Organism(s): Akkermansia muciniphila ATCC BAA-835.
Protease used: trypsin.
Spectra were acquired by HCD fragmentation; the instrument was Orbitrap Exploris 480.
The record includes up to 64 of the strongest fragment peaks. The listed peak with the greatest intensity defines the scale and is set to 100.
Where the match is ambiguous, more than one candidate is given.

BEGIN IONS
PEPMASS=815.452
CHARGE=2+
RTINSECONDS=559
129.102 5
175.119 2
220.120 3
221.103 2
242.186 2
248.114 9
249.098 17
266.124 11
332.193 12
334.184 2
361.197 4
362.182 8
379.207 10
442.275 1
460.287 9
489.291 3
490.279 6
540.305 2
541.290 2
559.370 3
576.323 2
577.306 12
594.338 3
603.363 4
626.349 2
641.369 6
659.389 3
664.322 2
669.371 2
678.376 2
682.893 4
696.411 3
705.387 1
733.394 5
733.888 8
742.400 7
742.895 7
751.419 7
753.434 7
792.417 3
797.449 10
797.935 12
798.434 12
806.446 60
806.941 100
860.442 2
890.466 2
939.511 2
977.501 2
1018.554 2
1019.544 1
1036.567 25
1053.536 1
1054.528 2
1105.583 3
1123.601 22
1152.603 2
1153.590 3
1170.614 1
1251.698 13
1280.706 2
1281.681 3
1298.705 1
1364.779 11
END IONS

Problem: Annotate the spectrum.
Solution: y3 = 332.19 | y4 = 460.29 | y6 = 696.41 | y7 = 753.43 | y8 = 939.51 | y9 = 1036.57 | y10 = 1123.60 | y11 = 1251.70 | y11²⁺ = 626.35 | y12 = 1364.78 | y12²⁺ = 682.89 | y13²⁺ = 751.42 | b2 = 266.12 | b3 = 379.21 | b5 = 594.34 | b10 = 1170.61 | b11 = 1298.71 | b12²⁺ = 678.38 | b13²⁺ = 742.40 | y1-H2O = 129.10 | y4-H2O = 442.28 | y9-NH3 = 1019.54 | y10-H2O = 1105.58 | b2-H2O = 248.11 | b2-NH3 = 249.10 | b3-H2O = 361.20 | b3-NH3 = 362.18 | b4-H2O = 489.29 | b4-NH3 = 490.28 | b5-H2O = 576.32 | b5-NH3 = 577.31 | b7-NH3 = 860.44 | b9-H2O = 1053.54 | b9-NH3 = 1054.53 | b10-H2O = 1152.60 | b10-NH3 = 1153.59 | b11-H2O = 1280.71 | b11-NH3 = 1281.68 | b12-H2O²⁺ = 669.37 | b13-H2O²⁺ = 733.39 | b13-NH3²⁺ = 733.89 | prec-H2O²⁺ = 806.45 | prec-NH3²⁺ = 806.94 | internal LK = 242.19 | internal PWGHVK = 705.39 | b13²⁺ iso1 = 742.90

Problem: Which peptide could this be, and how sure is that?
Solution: QHLKSPWGHVKGQK, 99%